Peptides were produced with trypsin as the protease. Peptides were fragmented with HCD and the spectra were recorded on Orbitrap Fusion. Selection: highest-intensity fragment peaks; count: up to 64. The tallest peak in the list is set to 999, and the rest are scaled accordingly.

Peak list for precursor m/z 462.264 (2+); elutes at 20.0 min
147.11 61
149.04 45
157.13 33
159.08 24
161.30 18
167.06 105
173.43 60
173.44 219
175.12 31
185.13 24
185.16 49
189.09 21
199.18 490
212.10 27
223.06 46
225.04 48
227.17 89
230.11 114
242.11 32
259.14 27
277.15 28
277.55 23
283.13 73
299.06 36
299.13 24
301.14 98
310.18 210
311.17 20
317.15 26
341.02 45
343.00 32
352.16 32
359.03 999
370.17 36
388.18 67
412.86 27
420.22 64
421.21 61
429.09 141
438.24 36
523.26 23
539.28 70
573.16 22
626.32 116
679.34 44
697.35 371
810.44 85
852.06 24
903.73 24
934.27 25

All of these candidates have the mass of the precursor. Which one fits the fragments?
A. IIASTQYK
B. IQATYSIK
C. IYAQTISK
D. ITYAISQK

IIASTQYK, choice A. How many b and y ions match? 8 for A, 2 for B, 3 for C and 2 for D.

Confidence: almost certain, 99%
Ion assignments:
- 147.11: y1
- 199.18: a2
- 227.17: b2
- 299.13: int STQ-H2O
- 310.18: y2
- 317.15: int STQ
- 388.18: int ASTQ
- 420.22: y3-H2O
- 421.21: y3-NH3
- 438.24: y3
- 539.28: y4
- 626.32: y5
- 679.34: y6-H2O
- 697.35: y6
- 810.44: y7